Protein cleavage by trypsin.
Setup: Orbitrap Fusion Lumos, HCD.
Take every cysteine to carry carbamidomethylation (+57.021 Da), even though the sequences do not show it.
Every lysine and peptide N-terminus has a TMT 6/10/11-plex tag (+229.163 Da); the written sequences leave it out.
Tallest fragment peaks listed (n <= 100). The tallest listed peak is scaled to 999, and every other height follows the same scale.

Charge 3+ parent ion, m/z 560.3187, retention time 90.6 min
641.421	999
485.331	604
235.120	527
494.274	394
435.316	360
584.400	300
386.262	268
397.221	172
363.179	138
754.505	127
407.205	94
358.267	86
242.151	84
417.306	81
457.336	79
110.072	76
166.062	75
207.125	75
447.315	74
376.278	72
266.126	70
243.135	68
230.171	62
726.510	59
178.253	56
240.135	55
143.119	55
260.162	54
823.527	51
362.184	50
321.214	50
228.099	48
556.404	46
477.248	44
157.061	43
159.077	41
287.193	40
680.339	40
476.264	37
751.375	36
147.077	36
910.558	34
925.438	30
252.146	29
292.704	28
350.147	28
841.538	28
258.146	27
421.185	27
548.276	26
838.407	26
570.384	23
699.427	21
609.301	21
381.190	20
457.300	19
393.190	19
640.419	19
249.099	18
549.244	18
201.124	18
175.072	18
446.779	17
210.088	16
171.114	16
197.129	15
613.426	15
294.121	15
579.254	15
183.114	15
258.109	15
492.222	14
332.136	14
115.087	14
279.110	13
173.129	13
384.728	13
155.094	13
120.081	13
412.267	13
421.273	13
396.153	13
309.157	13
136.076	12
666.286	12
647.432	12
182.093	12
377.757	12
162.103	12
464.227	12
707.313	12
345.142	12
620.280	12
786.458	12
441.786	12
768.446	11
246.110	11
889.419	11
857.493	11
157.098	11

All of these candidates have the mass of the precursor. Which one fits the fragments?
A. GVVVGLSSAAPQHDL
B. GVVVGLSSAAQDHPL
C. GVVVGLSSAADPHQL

Selected: C, GVVVGLSSAADPHQL. b and y ions matched: 13 for A, 13 for B and 16 for C.

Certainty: 99%
What each peak is:
110.072 immonium H
143.119 internal GL-CO
147.077 internal SS-CO
157.061 internal SS-H2O
157.098 internal VG
159.077 internal SA
171.114 internal GL
173.129 internal LS-CO
175.072 internal SS
183.114 internal LS-H2O
201.124 internal LS
207.125 internal PH-CO
228.099 internal SSA-H2O
230.171 intact tag
235.120 internal PH
240.135 internal GLS-H2O
242.151 y2-H2O
243.135 y2-NH3
246.110 internal SSA
258.109 internal AAD
258.146 internal GLS
260.162 y2
266.126 internal HQ
287.193 b1
345.142 internal SAAD
350.147 internal DPH
358.267 a2
363.179 internal PHQ
386.262 b2
397.221 y3
421.185 internal ADPH
457.336 a3
476.264 y4-H2O
477.248 y4-NH3
485.331 b3
494.274 y4
548.276 y11^2
556.404 a4
584.400 b4
609.301 y5
613.426 a5
641.421 b5
680.339 y6
726.510 a6
751.375 y7
754.505 b6
823.527 b7-H2O
838.407 y8
841.538 b7
910.558 b8-H2O
925.438 y9